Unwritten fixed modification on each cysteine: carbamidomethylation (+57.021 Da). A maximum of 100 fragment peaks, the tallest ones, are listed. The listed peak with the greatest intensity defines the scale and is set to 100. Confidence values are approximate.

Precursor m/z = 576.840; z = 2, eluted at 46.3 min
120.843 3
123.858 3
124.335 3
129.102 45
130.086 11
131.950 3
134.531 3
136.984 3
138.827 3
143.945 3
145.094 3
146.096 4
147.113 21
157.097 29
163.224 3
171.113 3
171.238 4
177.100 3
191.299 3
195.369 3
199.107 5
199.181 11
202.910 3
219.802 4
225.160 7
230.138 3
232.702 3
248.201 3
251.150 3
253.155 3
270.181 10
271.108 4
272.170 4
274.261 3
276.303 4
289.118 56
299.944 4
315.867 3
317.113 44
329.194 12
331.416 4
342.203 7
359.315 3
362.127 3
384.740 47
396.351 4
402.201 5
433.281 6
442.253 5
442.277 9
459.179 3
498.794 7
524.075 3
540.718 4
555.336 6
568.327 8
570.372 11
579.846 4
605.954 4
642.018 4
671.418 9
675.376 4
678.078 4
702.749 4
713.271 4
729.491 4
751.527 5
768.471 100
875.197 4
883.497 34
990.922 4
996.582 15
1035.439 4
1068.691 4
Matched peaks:
272.170,y(2) +PR
329.194,y(3) +G
442.277,y(4) +L
570.372,y(5) +K
671.418,y(6) +T
768.471,y(7) +P
384.740,y(7) 2+
883.497,y(8) +D
442.253,y(8) 2+
996.582,y(9) +L
498.794,y(9) 2+
157.097,b(1) +[+43.0058]-I
270.181,b(2) +L
129.102,a(1)
568.327,p-NH3 2+
171.113,int(LG)
199.107,int(PT)
Call: [+43.0058]-ILDPTKLGPR (prob. 0.99)
Mods: carbamylation on the N-terminus; Calculated monoisotopic mass: 1151.6663 Da; Intensity explained: 51%; Cleavages seen: 8 of 9; From protein: Inactive tyrosine-protein kinase 7 (PTK7, Q13308); Location: 631-640; Protein's organism: Homo sapiens; Observed mass: 1151.665 Da; Residues whose order the peaks leave open: P9-R10

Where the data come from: Species: Homo sapiens. The sample: clinical group: histologically normal; time: fetal; material: testis; extract: basic reversed-phase peptide fractionation; method: basic reversed-phase fractionation, LTQ Orbitrap Elite; fraction: 23. The proteins underwent trypsin digestion. Fragmentation: HCD.